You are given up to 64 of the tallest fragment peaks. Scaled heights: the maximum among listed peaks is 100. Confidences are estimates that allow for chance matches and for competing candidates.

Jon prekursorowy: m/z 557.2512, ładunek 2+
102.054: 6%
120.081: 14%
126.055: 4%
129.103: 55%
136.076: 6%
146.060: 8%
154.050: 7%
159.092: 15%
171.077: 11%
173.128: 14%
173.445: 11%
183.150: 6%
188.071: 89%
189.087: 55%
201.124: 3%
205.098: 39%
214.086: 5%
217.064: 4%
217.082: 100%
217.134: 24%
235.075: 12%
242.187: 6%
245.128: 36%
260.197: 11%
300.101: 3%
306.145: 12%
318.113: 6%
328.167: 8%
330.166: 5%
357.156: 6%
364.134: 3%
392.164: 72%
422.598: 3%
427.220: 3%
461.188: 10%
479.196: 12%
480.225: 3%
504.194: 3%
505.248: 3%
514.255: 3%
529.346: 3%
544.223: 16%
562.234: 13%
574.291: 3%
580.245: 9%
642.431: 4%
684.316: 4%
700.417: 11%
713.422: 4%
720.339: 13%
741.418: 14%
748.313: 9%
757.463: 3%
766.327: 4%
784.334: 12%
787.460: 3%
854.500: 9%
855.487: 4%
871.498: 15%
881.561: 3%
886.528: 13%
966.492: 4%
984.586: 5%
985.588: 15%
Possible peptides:
1. SEIPFM[Oxidation]STW, 0.99
Molecular formula: C51H72N10O16S | Monoisotopic mass: 1112.4848 Da | Precursor mass error: +2.7 ppm | Explained intensity: 42% | Backbone bonds with an ion: 6 of 8 | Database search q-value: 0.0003 | Protein: Dolichyl pyrophosphate Man9GlcNAc2 alpha-1,3-glucosyltransferase (ALG6, Q9Y672) | Position in protein: 360-368 | Taxon: Homo sapiens | Measured neutral mass: 1112.488 Da | Order not shown by the fragments: S1-E2, M6-S7
Ions assigned:
102.054: 6% "immonium E"
120.081: 14% "immonium F"
126.055: 4% "?"
129.103: 55% "?"
136.076: 6% "?"
146.060: 8% "?"
154.050: 7% "?"
159.092: 15% "immonium W"
171.077: 11% "?"
173.128: 14% "?"
173.445: 11% "?"
183.150: 6% "?"
188.071: 89% "?"
189.087: 55% "a_2"
201.124: 3% "?"
205.098: 39% "y_1"
214.086: 5% "?"
217.064: 4% "?"
217.082: 100% "b_2"
217.134: 24% "?"
235.075: 12% "?"
242.187: 6% "?"
245.128: 36% "?"
260.197: 11% "?"
300.101: 3% "?"
306.145: 12% "y_2"
318.113: 6% "?"
328.167: 8% "?"
330.166: 5% "b_3"
357.156: 6% "?"
364.134: 3% "?"
392.164: 72% "int PFM[Oxidation]"
422.598: 3% "?"
427.220: 3% "b_4"
461.188: 10% "?"
479.196: 12% "int PFM[Oxidation]S"
480.225: 3% "?"
504.194: 3% "?"
505.248: 3% "int IPFM[Oxidation]"
514.255: 3% "?"
529.346: 3% "?"
544.223: 16% "?"
562.234: 13% "?"
574.291: 3% "b_5"
580.245: 9% "int PFM[Oxidation]ST"
642.431: 4% "?"
684.316: 4% "?"
700.417: 11% "?"
713.422: 4% "?"
720.339: 13% "y_6-CH4SO"
741.418: 14% "?"
748.313: 9% "?"
757.463: 3% "?"
766.327: 4% "y_6-H2O"
784.334: 12% "y_6"
787.460: 3% "?"
854.500: 9% "?"
855.487: 4% "?"
871.498: 15% "?"
881.561: 3% "?"
886.528: 13% "?"
966.492: 4% "?"
984.586: 5% "?"
985.588: 15% "?"
Further peaks fit a co-eluting peptide: KVVEDGILKL (2+), giving y_2 260.197, b_7 741.418, y_7 787.460, b_8 854.500, y_8 886.528, y_9 985.588

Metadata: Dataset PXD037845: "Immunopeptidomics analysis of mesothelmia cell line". Source species: Homo sapiens. The workflow contained no protease digestion step. Spectrometer: Orbitrap Fusion.